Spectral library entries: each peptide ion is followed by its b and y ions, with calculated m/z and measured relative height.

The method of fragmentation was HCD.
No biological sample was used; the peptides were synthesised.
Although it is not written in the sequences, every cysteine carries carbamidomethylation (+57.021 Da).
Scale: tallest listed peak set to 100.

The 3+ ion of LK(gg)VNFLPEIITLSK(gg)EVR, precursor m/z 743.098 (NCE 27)
175.119 / 12 "y1"
274.187 / 11 "y2"
356.229 / 11 "b2"
358.708 / 1 "b5^2"
366.704 / 3 "y5^2"
403.230 / 8 "y3"
415.250 / 4 "b6^2"
423.246 / 6 "y6^2"
455.298 / 11 "b3"
463.777 / 5 "b7^2"
473.769 / 18 "y7^2"
528.298 / 23 "b8^2"
530.311 / 16 "y8^2"
569.341 / 4 "b4"
584.840 / 26 "b9^2"
586.854 / 7 "y9^2"
641.382 / 7 "b10^2"
645.368 / 24 "y4"
651.375 / 2 "y10^2"
691.906 / 14 "b11^2"
699.901 / 57 "y11^2"
716.409 / 48 "b5"
732.400 / 76 "y5"
756.443 / 7 "y12^2"
791.964 / 2 "b13^2"
829.493 / 92 "b6"
845.484 / 44 "y6"
886.999 / 3 "y14^2"
926.546 / 2 "b7"
936.533 / 7 "y15^2"
946.532 / 100 "y7"
1027.088 / 2 "b16^2"
1055.588 / 42 "b8"
1057.602 / 21 "y16^2"
1059.616 / 49 "y8"
1168.672 / 28 "b9"
1172.700 / 13 "y9"
1281.757 / 7 "b10"
1301.742 / 5 "y10"
1382.804 / 3 "b11"
1398.795 / 31 "y11"

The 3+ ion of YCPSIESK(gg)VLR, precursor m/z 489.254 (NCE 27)
175.119 / 8 "y1"
288.203 / 7 "y2"
315.208 / 2 "y4^2"
324.101 / 28 "b2"
358.724 / 4 "y5^2"
387.271 / 9 "y3"
479.788 / 4 "y7^2"
508.186 / 2 "b4"
523.304 / 5 "y8^2"
571.830 / 100 "y9^2"
629.409 / 4 "y4"
651.845 / 9 "y10^2"
716.441 / 15 "y5"
750.313 / 2 "b6"
845.484 / 12 "y6"
958.568 / 7 "y7"
1045.600 / 8 "y8"

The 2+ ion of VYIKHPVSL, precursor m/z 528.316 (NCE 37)
110.071 / 28 "immonium H"
132.102 / 47 "y1"
219.134 / 99 "y2"
263.139 / 100 "b2"
318.202 / 5 "y3"
369.719 / 9 "b6^2"
376.223 / 13 "b3"
397.250 / 15 "y7^2"
415.255 / 78 "y4"
462.769 / 3 "b8^2"
478.782 / 5 "y8^2"
504.318 / 9 "b4"
552.314 / 43 "y5"
641.377 / 32 "b5"
680.409 / 42 "y6"
738.430 / 34 "b6"
793.493 / 47 "y7"
837.498 / 10 "b7"
956.556 / 24 "y8"

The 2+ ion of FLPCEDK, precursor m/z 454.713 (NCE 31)
147.113 / 4 "y1"
261.160 / 10 "b2"
262.140 / 5 "y2"
324.637 / 37 "y5^2"
391.182 / 8 "y3"
551.213 / 19 "y4"
648.266 / 100 "y5"
761.350 / 2 "y6"

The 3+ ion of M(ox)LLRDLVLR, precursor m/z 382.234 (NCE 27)
175.119 / 16 "y1"
194.139 / 2 "y3^2"
261.127 / 2 "b2"
288.203 / 40 "y2"
323.173 / 3 "b5^2"
386.245 / 19 "y6^2"
387.271 / 30 "y3"
442.787 / 100 "y7^2"
499.329 / 50 "y8^2"
500.355 / 13 "y4"
615.382 / 8 "y5"
645.339 / 3 "b5"
758.423 / 2 "b6"